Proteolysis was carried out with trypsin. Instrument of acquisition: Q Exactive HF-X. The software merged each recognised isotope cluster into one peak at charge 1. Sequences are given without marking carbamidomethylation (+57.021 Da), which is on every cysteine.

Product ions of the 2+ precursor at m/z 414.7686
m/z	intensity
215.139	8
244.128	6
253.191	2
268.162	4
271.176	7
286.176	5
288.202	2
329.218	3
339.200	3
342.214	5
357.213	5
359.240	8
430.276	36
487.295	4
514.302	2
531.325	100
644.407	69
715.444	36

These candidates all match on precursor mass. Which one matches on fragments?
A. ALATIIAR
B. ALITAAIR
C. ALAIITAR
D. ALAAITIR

B; ALITAAIR. Totals of matched b and y ions: 3 for A, 5 for B, 1 for C and 2 for D.

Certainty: very high
Peak identities: internal IT 215.139, internal TAA 244.128, internal ITA-H2O 268.162, y2-NH3 271.176, internal ITA 286.176, y2 288.202, y3-NH3 342.214, internal ITAA 357.213, y3 359.240, y4 430.276, y5-NH3 514.302, y5 531.325, y6 644.407